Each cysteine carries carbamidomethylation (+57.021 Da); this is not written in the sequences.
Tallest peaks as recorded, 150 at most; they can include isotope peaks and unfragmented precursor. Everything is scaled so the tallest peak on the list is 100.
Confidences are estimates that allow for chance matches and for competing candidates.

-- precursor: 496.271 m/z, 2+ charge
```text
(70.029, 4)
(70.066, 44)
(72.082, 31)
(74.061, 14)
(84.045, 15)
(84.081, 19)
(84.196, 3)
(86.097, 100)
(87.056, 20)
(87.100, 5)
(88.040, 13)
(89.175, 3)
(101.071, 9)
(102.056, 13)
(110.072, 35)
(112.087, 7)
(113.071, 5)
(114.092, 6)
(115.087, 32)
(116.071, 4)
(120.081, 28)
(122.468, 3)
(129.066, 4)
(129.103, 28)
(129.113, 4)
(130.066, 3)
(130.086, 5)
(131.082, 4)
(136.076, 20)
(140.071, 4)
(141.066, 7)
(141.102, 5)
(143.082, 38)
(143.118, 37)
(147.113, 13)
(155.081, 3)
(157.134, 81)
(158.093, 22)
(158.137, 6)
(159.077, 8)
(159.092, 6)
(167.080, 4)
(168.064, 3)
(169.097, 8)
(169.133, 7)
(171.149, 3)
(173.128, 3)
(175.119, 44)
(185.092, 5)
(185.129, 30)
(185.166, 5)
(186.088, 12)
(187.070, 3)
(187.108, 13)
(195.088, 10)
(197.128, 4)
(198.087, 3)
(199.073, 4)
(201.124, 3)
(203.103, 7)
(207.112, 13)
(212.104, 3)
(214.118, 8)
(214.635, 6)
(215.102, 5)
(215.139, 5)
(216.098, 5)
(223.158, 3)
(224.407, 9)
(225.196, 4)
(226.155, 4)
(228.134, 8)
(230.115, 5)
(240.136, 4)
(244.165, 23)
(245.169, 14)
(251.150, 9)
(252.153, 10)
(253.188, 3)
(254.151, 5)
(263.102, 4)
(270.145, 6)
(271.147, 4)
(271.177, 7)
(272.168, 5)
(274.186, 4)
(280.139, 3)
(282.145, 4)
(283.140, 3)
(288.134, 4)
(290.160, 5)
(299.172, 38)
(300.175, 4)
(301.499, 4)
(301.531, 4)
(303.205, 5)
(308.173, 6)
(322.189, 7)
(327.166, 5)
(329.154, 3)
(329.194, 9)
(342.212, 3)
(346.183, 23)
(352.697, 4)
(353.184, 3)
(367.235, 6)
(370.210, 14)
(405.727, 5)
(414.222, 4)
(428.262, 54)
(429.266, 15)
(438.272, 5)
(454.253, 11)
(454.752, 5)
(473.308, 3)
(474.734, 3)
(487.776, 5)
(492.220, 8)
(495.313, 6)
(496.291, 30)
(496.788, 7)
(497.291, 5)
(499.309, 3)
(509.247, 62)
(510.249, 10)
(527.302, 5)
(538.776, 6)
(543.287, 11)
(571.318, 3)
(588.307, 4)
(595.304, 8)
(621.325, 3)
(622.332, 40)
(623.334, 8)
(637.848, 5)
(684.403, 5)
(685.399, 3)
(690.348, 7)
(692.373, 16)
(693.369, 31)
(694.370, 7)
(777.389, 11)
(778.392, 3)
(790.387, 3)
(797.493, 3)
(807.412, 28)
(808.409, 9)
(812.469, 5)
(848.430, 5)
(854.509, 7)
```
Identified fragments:
- 175.119: y1 +R
- 346.183: y3 +GN
- 509.247: y4 +Y
- 622.332: y5 +L
- 693.369: y6 +A
- 807.412: y7 +N
- 185.129: b2 +AL
- 299.172: b3 +N
- 370.210: b4 +A
- 158.093: y1-NH3
- 329.154: y3-NH3
- 492.220: y4-NH3
- 790.387: y7-NH3
- 282.145: b3-NH3
- 353.184: b4-NH3
- 157.134: a2
- 271.177: a3
- 342.212: a4
- 86.097: imm(L/I)
- 87.056: imm(N)
- 112.087: imm(R-NH3)
- 129.113: imm(R)
- 136.076: imm(Y)
- 87.100: imm(L/I) iso1
- 158.137: a2 iso1
- 300.175: b3 iso1
- 510.249: y4 iso1
- 623.334: y5 iso1
- 694.370: y6 iso1
- 808.409: y7 iso1
Putative peptide: ALNALYGNR - almost certain
Monoisotopic mass: 990.5247 Da
Intensity explained: 38%
Bonds covered: 6 of 8
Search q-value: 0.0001
Source protein: TIM barrel protein (OGH68_30020, A0ABY6IH90)
Further peaks fit a co-eluting peptide: HGLILEPGR, 2+, precursor 496.29. Ions: b2 195.088, b3 308.173, y3 329.194, y5 571.318, y6 684.403, y7 797.493, y8 854.509

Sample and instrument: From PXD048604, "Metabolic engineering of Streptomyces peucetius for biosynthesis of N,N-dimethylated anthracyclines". Organism(s): Streptomyces peucetius subsp. caesius. Digestion enzyme: trypsin. MS/MS on Q Exactive HF, fragmentation by HCD.